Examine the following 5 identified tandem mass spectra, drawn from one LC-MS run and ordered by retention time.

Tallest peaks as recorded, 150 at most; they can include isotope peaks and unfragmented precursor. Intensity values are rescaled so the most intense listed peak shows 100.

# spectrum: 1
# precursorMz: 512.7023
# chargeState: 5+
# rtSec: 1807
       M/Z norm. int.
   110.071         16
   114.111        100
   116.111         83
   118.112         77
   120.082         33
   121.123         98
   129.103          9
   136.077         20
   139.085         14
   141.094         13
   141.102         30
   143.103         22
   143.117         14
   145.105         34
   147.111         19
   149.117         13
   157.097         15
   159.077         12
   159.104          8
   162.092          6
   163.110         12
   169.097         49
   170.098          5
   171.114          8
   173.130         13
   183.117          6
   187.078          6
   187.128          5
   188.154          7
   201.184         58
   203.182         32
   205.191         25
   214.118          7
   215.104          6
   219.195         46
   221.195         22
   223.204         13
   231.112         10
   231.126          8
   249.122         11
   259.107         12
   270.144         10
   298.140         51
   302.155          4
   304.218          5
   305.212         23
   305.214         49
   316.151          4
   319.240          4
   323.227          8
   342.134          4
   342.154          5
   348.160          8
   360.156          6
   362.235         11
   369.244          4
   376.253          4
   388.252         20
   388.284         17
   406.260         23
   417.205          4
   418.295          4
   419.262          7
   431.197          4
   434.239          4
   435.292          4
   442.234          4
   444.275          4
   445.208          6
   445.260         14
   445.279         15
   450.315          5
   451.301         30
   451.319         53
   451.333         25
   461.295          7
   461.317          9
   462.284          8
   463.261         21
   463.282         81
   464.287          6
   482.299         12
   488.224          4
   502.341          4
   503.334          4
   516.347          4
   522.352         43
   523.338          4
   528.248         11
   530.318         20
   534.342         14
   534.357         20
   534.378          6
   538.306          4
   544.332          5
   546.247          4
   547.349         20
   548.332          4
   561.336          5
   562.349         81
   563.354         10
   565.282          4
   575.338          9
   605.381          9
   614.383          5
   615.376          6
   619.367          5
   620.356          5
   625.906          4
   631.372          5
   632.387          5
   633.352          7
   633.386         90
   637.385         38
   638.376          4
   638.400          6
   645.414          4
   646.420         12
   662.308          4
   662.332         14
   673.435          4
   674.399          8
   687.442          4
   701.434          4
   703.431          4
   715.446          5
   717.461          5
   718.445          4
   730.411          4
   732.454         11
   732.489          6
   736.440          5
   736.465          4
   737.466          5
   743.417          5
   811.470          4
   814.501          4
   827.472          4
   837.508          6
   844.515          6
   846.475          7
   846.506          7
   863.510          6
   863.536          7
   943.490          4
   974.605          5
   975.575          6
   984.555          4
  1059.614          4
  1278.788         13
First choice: (itraq8)-TGVAVNK(itraq8)PAEFTVDAK(itraq8) (prob. 99%)
Modifications: an iTRAQ 8-plex tag on the N-terminus, an iTRAQ 8-plex tag on K7 and an iTRAQ 8-plex tag on K16; Calculated mass: 2558.4836 Da; Mass error: -3.3 ppm; Backbone bonds with an ion: 13 of 15; Order not shown by the fragments: P8-E10
Ions assigned: 114.111 -> reporter | 116.111 -> reporter | 118.112 -> reporter | 121.123 -> reporter | 298.140 -> int. PAE | 305.212 -> whole tag | 316.151 -> int. TVD | 406.260 -> b1 | 435.292 -> a2 | 445.208 -> int. PAEF | 445.279 -> b2-H2O | 451.319 -> y1 | 463.282 -> b2 | 464.287 -> b2+i | 522.352 -> y2 | 534.357 -> a3 | 544.332 -> b3-H2O | 562.349 -> b3 | 563.354 -> b3+i | 615.376 -> b4-H2O | 619.367 -> y3-H2O | 620.356 -> y3-NH3 | 633.386 -> b4 | 637.385 -> y3 | 646.420 -> int. VNK(itraq8) | 715.446 -> b9-NH3²⁺ | 718.445 -> y4-H2O | 732.454 -> b5 | 736.440 -> y4 | 837.508 -> y5 | 846.506 -> b6 | 984.555 -> y6 | 1278.788 -> b7

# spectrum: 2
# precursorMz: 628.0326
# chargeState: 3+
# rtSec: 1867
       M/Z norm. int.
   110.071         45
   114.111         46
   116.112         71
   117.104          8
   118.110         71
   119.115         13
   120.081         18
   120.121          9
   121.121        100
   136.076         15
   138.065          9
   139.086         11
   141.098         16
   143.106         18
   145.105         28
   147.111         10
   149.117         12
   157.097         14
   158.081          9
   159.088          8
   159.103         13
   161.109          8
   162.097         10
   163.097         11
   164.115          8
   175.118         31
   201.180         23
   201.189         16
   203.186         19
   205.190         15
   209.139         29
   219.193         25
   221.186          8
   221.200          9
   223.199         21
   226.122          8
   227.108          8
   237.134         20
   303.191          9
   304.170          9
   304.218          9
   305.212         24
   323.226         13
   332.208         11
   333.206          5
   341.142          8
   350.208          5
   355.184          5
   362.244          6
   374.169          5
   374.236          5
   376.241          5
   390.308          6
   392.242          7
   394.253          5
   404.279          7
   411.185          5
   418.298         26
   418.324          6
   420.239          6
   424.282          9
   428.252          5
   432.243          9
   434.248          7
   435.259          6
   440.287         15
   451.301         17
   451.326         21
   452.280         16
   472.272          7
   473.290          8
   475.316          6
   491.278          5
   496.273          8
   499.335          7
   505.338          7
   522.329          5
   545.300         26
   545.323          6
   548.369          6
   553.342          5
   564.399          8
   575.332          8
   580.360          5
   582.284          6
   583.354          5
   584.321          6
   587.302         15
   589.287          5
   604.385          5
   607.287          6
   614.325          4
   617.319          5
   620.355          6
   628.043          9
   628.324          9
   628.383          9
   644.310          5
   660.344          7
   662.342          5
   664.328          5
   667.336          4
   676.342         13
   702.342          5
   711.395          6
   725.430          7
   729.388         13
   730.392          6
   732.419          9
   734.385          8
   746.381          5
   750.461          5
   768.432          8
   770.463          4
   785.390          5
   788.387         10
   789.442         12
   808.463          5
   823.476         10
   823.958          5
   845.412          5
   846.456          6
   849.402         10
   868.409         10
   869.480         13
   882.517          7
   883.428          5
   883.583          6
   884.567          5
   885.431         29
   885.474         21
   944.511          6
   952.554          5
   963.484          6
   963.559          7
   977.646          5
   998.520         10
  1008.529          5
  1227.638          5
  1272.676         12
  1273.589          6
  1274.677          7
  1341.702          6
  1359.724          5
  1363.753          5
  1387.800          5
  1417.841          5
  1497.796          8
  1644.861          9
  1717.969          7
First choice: (itraq8)-FK(itraq8)LPAGDLQER (prob. 90%)
Modifications: an iTRAQ 8-plex tag on the N-terminus and an iTRAQ 8-plex tag on K2; Calculated mass: 1881.0934 Da; Mass error: -9.2 ppm; Backbone bonds with an ion: 6 of 10; Order not shown by the fragments: A5-D7, L8-E10
Ions assigned: 114.111 -> reporter | 116.112 -> reporter | 117.104 -> reporter | 118.110 -> reporter | 119.115 -> reporter | 120.121 -> reporter | 121.121 -> reporter | 175.118 -> y1 | 305.212 -> whole tag | 424.282 -> a1 | 452.280 -> b1 | 499.335 -> b3²⁺ | 545.300 -> y4 | 788.387 -> y7 | 868.409 -> y8-NH3 | 885.431 -> y8 | 998.520 -> y9

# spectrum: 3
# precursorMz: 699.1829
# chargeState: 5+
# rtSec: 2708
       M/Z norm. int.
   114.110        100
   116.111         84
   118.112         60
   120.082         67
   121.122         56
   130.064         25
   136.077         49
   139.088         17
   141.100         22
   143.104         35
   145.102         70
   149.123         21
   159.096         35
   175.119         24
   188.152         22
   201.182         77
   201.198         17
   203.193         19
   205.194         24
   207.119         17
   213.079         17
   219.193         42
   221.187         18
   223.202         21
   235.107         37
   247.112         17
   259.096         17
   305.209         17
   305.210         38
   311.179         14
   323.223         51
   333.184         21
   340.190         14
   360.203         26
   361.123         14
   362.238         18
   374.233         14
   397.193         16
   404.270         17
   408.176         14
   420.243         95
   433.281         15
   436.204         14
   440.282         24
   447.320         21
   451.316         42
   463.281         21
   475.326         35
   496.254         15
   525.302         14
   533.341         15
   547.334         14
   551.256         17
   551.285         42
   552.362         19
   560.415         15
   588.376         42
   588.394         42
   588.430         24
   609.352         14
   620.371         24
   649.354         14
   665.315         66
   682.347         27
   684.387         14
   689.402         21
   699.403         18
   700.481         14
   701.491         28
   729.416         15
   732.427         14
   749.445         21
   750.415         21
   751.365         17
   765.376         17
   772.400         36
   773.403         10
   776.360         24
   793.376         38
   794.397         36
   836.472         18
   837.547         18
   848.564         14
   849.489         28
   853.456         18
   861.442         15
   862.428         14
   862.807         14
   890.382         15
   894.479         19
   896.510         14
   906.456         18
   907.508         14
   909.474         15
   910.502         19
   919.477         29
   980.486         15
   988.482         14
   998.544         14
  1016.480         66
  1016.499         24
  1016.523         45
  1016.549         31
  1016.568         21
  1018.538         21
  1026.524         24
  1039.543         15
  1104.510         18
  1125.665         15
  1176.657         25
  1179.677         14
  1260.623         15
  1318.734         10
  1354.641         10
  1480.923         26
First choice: (itraq8)-DMNQILDAYENK(itraq8)K(itraq8)PFYLYTGR (prob. 99%)
Modifications: an iTRAQ 8-plex tag on the N-terminus, an iTRAQ 8-plex tag on K12 and an iTRAQ 8-plex tag on K13; Calculated mass: 3490.8687 Da; Mass error: +2.7 ppm; Backbone bonds with an ion: 12 of 20; Order not shown by the fragments: L6-D7, A8-K13, Y16-L17, T19-G20
Ions assigned: 114.110 -> reporter | 116.111 -> reporter | 118.112 -> reporter | 121.122 -> reporter | 136.077 -> imm Y | 175.119 -> y1 | 333.184 -> y3 | 420.243 -> b1 | 496.254 -> y4 | 551.285 -> b2 | 665.315 -> b3 | 772.400 -> y6 | 773.403 -> y6+i | 776.360 -> b4-NH3 | 793.376 -> b4 | 862.807 -> y16³⁺ | 906.456 -> b5 | 907.508 -> b15³⁺ | 919.477 -> y7 | 1016.523 -> y8 | 1179.677 -> y14²⁺

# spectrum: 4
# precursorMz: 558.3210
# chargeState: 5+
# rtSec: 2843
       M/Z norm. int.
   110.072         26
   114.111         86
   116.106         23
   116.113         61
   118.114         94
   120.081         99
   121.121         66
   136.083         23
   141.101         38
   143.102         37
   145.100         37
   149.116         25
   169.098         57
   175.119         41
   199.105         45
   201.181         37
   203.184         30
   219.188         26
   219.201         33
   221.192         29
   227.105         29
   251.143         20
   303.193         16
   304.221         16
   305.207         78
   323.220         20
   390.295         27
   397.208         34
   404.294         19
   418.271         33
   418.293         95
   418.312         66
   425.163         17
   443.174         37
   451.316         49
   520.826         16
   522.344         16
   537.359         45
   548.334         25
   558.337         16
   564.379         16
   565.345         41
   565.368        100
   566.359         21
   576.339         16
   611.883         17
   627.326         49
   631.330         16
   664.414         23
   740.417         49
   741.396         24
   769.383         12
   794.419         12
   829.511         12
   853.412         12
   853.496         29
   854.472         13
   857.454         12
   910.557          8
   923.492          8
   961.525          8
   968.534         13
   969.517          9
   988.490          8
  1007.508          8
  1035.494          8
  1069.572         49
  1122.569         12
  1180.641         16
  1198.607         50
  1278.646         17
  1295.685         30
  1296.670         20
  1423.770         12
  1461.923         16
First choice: (itraq8)-LFVPALDK(itraq8)PETDLLSHLDR (prob. 99%)
Modifications: an iTRAQ 8-plex tag on the N-terminus and an iTRAQ 8-plex tag on K8; Calculated mass: 2786.5792 Da; Mass error: -3.8 ppm; Backbone bonds with an ion: 10 of 18; Order not shown by the fragments: V3-K8, S15-D18
Ions assigned: 110.072 -> imm H | 114.111 -> reporter | 116.106 -> reporter | 116.113 -> reporter | 118.114 -> reporter | 121.121 -> reporter | 175.119 -> y1 | 390.295 -> a1 | 397.208 -> int. PALD | 418.293 -> b1 | 565.368 -> b2 | 627.326 -> y5 | 740.417 -> y6 | 829.511 -> int. PALDK(itraq8) | 853.496 -> y7 | 910.557 -> b11²⁺ | 968.534 -> y8 | 969.517 -> y14-H2O²⁺ | 1069.572 -> y9 | 1198.607 -> y10 | 1278.646 -> y11-NH3 | 1295.685 -> y11

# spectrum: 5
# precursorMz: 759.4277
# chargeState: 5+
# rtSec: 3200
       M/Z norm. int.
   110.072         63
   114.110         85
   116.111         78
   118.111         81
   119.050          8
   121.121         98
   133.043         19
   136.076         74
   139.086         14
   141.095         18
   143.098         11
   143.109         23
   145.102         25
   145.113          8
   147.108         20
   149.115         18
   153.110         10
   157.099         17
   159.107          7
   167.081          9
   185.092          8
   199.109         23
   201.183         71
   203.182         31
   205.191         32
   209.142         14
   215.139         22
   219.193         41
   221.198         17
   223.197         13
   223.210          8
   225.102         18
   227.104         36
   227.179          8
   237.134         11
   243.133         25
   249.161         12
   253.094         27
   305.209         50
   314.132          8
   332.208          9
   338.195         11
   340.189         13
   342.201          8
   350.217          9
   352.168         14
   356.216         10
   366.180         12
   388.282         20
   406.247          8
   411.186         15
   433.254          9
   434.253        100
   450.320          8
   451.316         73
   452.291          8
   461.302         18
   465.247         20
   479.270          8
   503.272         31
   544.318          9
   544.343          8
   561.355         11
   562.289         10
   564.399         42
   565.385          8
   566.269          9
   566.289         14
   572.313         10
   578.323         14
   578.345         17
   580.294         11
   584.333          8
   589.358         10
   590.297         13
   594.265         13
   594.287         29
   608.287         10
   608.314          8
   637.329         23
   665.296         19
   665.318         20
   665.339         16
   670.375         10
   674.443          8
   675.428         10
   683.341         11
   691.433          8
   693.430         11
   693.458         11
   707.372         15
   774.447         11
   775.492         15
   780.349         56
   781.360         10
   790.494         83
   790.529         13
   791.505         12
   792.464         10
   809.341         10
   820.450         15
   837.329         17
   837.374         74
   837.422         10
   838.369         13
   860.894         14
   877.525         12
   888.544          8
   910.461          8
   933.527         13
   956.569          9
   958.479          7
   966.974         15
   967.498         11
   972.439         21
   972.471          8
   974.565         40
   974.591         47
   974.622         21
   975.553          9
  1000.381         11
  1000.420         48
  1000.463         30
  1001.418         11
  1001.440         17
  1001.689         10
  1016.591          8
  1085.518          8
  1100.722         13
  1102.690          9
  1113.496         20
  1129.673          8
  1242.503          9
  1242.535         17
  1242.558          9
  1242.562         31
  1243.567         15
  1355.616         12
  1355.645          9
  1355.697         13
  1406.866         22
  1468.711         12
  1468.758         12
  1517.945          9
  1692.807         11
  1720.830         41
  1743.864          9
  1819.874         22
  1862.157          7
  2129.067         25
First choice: (itraq8)-EC(cam)ANGYLELLDHVLLTLQK(itraq8)PSPELK(itraq8) (prob. 90%)
Modifications: an iTRAQ 8-plex tag on the N-terminus, carbamidomethylation on C2, an iTRAQ 8-plex tag on K19 and an iTRAQ 8-plex tag on K25; Calculated mass: 3792.1264 Da; Mass error: -6.4 ppm; Backbone bonds with an ion: 9 of 24; Order not shown by the fragments: N4-L14, L15-Q18, K19-P20, P22-E23
Ions assigned: 110.072 -> imm H | 114.110 -> reporter | 116.111 -> reporter | 118.111 -> reporter | 121.121 -> reporter | 133.043 -> imm C(cam) | 136.076 -> imm Y | 305.209 -> whole tag | 314.132 -> int. SPE | 342.201 -> int. LLD | 350.217 -> int. HVL | 356.216 -> int. LEL | 411.186 -> int. PSPE | 434.253 -> b1 | 451.316 -> y1 | 564.399 -> y2 | 566.289 -> a2 | 594.287 -> b2 | 637.329 -> a3 | 665.318 -> b3 | 674.443 -> int. LQK(itraq8) | 675.428 -> y3-H2O | 775.492 -> int. TLQK(itraq8) | 790.494 -> y4 | 791.505 -> y4+i | 877.525 -> y5 | 956.569 -> y6-H2O | 1406.866 -> y7 | 1862.157 -> y11 | 2129.067 -> b16-NH3

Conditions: This sample is of Felis catus origin. Conditions of this sample: time: 7 days post-infection. Digestion: trypsin. Mass spectrometer used: TripleTOF 5600.